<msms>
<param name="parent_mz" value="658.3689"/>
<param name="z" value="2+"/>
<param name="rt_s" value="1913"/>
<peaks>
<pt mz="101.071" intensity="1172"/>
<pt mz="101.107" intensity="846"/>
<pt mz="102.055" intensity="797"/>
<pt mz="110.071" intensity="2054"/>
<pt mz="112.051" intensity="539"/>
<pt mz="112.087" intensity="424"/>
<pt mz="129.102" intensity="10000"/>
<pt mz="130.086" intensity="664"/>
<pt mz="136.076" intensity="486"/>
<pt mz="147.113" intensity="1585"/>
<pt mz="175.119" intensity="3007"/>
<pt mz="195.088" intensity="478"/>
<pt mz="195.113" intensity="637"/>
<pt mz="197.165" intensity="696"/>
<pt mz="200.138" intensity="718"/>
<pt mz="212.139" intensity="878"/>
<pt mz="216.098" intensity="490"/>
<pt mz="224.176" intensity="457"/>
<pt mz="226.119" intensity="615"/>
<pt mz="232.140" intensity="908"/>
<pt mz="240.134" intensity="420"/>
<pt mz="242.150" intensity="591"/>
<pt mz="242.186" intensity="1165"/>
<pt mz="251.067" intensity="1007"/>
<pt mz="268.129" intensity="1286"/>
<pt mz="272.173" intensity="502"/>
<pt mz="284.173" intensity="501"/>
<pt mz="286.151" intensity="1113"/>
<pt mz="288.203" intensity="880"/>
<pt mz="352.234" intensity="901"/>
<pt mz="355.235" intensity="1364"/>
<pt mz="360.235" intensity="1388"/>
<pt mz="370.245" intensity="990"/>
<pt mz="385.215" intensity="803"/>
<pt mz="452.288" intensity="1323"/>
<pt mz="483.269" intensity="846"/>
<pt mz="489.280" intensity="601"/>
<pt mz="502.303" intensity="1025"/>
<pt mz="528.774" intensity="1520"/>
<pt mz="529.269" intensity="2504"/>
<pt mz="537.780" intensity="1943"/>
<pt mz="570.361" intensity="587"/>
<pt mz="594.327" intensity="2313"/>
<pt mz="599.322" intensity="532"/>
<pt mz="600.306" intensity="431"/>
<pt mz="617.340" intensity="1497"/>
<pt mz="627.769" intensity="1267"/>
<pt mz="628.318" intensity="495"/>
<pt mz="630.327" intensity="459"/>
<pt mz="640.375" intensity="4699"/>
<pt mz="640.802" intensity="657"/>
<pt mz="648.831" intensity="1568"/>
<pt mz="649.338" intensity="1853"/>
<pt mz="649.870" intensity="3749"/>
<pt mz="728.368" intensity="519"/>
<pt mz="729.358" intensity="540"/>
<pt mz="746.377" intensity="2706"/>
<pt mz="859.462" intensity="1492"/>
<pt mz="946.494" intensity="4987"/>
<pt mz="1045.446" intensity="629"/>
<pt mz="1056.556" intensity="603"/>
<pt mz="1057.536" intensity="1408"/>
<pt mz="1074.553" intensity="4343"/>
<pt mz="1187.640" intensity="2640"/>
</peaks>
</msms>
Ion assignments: 946.494 (y8), 1074.553 (y9), 175.119 (y1), 746.377 (y6), 1187.640 (y10), 529.269 (y9-NH3²⁺), 594.327 (y10²⁺), 537.780 (y9²⁺), 528.774 (y9-H2O²⁺), 617.340 (y5), 859.462 (y7), 1057.536 (y9-NH3), 360.235 (y3), 101.071 (immonium Q), 242.186 (b2), 370.245 (b3), 232.140 (y2), 352.234 (b3-H2O), 101.107 (a1), 102.055 (immonium E), 489.280 (y4), 242.150 (internal LQ), 570.361 (b5), 729.358 (y6-NH3), 599.322 (y5-H2O), 728.368 (y6-H2O), 216.098 (internal QS), 224.176 (b2-H2O), 600.306 (y5-NH3), 112.087 (immonium R-NH3)
Possible identities:
  KLQSLEQEKGR [very high]
Elemental formula: C55H98N18O19
Calculated mass: 1314.7256 Da
Precursor error: -1.8 ppm
Cleavages seen: 10 of 10
From protein: Neurabin-2 (PPP1R9B, Q96SB3)
Residues: 691-701
Species: Homo sapiens
Order not fixed by the main ion series: none

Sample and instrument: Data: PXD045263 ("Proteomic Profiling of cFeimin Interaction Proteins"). Sample species: Homo sapiens. Experimental condition: strain: HSkMC; material: skeletal muscle cells; genotype: overexpression of Flag-tagged cFeimin; treatment: adenoviral infection; bait Flag-cFeimin; time: 48 h differentiation; extract: anti-Flag (DYKDDDK) agarose pull-down; fraction: gel region 75-150 kDa. The digestion used trypsin. Instrument = Orbitrap Fusion; fragmentation = HCD.